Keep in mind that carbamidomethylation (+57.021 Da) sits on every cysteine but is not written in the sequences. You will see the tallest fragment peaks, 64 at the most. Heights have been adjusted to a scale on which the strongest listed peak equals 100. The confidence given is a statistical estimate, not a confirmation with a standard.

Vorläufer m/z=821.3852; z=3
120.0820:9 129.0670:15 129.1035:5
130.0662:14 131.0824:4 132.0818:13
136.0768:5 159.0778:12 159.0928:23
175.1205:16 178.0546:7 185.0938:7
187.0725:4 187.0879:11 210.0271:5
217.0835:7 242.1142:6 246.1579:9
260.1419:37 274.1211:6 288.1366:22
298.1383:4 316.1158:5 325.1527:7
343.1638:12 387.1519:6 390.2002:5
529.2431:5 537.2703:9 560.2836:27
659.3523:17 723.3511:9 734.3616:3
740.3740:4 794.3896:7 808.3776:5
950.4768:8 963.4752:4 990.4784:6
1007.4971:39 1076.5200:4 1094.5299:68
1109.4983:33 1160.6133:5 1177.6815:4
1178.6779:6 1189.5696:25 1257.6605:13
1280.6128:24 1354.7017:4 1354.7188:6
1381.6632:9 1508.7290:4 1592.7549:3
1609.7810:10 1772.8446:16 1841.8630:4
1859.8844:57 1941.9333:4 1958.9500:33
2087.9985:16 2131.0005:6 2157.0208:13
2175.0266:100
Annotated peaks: [(136.0768, "immonium Y"), (159.0928, "immonium W"), (175.1205, "y1+"), (217.0835, "internal SE"), (260.1419, "a2+"), (274.1211, "internal WS"), (288.1366, "b2+"), (734.3616, "y6+"), (963.4752, "y8+"), (1189.5696, "y10+"), (1508.7290, "y12+"), (1592.7549, "y13-NH3+"), (1609.7810, "y13+"), (1772.8446, "y14+"), (1841.8630, "y15-H2O+"), (1859.8844, "y15+"), (1941.9333, "y16-NH3+"), (1958.9500, "y16+"), (2087.9985, "y17+"), (2157.0208, "y18-H2O+"), (2175.0266, "y18+")]
Best candidate: TWSEVSYTYRPETQGQSWTR (confident, 98%)
Calculated monoisotopic mass: 2461.1299 Da
Mass error: +1.6 ppm
Share of listed intensity explained: 46%
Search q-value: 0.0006
Protein's organism: Homo sapiens
Observed mass: 2461.134 Da

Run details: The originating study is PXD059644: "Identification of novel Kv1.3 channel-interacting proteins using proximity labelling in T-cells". Sample organism: Homo sapiens. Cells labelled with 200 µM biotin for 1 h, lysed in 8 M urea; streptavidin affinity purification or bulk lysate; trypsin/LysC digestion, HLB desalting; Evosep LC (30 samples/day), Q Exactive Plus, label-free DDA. Sample details: strain: Jurkat clone E6-1; material: cells; medium: RPMI-1640 with 10% FBS. Digestion was done with trypsin. Where isotope peaks gave a fragment's charge, it was converted to its singly charged m/z.